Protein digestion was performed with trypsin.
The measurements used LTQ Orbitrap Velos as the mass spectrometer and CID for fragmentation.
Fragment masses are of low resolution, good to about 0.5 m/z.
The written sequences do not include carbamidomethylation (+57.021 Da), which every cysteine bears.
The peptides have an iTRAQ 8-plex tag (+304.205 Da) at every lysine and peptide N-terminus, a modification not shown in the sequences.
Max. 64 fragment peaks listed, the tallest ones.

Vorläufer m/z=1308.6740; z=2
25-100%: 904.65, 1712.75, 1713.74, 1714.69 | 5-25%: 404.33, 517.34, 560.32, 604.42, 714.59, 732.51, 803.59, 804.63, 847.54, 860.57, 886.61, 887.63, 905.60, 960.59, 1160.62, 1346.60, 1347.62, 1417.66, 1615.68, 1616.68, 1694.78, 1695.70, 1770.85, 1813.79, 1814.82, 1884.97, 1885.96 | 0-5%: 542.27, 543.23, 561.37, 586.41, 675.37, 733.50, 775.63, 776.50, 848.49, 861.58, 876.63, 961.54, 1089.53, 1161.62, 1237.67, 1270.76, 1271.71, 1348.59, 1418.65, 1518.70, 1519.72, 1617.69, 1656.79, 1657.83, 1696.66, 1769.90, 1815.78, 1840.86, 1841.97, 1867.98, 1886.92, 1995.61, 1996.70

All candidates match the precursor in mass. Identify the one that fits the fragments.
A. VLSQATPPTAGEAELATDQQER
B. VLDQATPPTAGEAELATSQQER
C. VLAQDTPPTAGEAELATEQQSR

The peptide is VLSQATPPTAGEAELATDQQER (A).

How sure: almost certain, 99%
Annotated peaks: [(404.33, "b1"), (517.34, "b2"), (542.27, "y4-18"), (560.32, "y4"), (561.37, "y4 isotope"), (586.41, "b3-18"), (604.42, "b3"), (675.37, "y5"), (714.59, "b4-18"), (732.51, "b4"), (733.50, "b4 isotope"), (775.63, "a5"), (776.50, "y6"), (803.59, "b5"), (804.63, "b5 isotope"), (847.54, "y7"), (848.49, "y7 isotope"), (876.63, "a6"), (886.61, "b6-18"), (904.65, "b6"), (905.60, "b6 isotope"), (960.59, "y8"), (961.54, "y8 isotope"), (1089.53, "y9"), (1160.62, "y10"), (1161.62, "y10 isotope"), (1270.76, "b10"), (1346.60, "y12"), (1347.62, "y12 isotope"), (1417.66, "y13"), (1418.65, "y13 isotope"), (1518.70, "y14"), (1519.72, "y14 isotope"), (1615.68, "y15"), (1616.68, "y15 isotope"), (1656.79, "b14"), (1657.83, "b14 isotope"), (1694.78, "y16-18"), (1695.70, "y16-18 isotope"), (1712.75, "y16"), (1713.74, "y16 isotope"), (1769.90, "b15"), (1813.79, "y17"), (1814.82, "y17 isotope"), (1840.86, "b16"), (1841.97, "b16 isotope"), (1867.98, "y18-17"), (1884.97, "y18"), (1885.96, "y18 isotope")]